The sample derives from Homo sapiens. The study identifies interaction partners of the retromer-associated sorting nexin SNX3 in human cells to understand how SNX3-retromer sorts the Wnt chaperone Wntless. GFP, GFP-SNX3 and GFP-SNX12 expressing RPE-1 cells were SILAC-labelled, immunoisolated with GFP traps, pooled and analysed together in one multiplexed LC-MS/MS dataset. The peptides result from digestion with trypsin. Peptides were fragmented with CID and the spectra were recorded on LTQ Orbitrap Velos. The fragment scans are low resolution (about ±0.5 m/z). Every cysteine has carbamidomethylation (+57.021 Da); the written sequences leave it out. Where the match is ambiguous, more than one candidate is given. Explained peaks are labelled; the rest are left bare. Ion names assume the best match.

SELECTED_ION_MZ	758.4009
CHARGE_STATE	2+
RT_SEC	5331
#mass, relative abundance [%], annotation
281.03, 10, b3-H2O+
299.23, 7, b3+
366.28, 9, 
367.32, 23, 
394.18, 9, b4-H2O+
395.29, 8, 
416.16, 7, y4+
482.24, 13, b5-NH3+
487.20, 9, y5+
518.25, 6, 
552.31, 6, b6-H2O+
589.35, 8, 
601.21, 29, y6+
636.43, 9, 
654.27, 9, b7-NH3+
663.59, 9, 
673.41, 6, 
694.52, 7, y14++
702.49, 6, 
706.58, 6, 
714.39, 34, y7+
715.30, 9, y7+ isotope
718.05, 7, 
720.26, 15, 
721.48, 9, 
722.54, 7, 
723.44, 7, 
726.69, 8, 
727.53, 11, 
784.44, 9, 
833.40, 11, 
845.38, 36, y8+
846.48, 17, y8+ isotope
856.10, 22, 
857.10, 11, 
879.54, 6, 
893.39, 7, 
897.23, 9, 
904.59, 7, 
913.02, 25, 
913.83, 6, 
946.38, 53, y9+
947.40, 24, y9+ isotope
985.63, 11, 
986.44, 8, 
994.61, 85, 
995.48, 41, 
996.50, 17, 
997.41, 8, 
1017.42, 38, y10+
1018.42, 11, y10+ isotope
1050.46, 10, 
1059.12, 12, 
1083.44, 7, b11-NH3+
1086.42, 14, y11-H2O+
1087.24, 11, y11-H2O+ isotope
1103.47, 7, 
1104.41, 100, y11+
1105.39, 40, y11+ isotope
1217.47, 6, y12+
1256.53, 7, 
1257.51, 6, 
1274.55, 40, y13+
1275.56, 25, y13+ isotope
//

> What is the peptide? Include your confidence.
QLGISATMLNASSSK(+8.01) [0.99]

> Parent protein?
ATP-dependent DNA helicase Q1 (RECQL, P46063), residues 153 to 167.

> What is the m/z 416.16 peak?
m/z 416.16 is y4+: the last 4 residues (SSSK), charge 1+.

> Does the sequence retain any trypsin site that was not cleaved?
No missed cleavages.

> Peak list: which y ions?
y4, y5, y6, y7, y8, y9, y10, y11, y12, y13 and y14.